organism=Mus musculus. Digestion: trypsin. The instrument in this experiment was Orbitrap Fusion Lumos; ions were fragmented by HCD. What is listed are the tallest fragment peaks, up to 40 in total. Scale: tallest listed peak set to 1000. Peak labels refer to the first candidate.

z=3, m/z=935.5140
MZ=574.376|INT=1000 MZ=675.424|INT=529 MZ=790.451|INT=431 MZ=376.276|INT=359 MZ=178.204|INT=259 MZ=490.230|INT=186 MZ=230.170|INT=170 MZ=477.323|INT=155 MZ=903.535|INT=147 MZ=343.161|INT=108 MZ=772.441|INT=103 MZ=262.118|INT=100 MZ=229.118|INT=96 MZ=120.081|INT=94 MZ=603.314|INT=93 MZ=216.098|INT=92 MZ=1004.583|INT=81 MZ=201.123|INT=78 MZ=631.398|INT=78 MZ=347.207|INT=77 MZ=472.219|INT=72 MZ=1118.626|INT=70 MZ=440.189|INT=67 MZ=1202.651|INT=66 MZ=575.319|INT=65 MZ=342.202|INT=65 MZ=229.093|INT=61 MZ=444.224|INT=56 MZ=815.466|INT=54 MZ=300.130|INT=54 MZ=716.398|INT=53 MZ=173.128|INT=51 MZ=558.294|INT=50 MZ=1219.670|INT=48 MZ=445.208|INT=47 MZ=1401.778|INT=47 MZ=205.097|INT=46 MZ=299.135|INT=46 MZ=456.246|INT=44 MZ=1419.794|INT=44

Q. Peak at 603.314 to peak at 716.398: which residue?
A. A residue mass of 113.084, that of leucine or isoleucine (L/I), matches the observed gap of 113.084.

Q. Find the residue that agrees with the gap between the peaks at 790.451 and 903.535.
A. Difference 113.084, in line with leucine or isoleucine (L/I) (residue mass 113.084).

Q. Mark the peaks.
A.
120.081  imm F
173.128  internal-IS-CO
201.123  internal-IS
205.097  b2
216.098  internal-TN
229.093  internal-NN
229.118  internal-ID
230.170  cleaved tag
262.118  b3
300.130  internal-NNA
342.202  internal-IDI
343.161  internal-GGID
376.276  y1
472.219  b5-H2O
477.323  y2
490.230  b5
574.376  y3
575.319  a6
603.314  b6
675.424  y4
716.398  b7
772.441  y5-H2O
790.451  y5
815.466  b8
903.535  y6
1004.583  y7
1118.626  y8
1202.651  y9-NH3
1219.670  y9
1401.778  y11-H2O
1419.794  y11

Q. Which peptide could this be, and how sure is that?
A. FGGIDILVNNASAISLTNTLDTPTK(tmt), 0.99

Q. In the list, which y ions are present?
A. y1, y2, y3, y4, y5, y6, y7, y8, y9 and y11.

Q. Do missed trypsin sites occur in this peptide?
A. Count: 0.

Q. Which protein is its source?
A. Hydroxysteroid dehydrogenase-like protein 2 (Hsdl2, Q2TPA8), residues 92 to 116 (not unique: other genes encoding it, 1).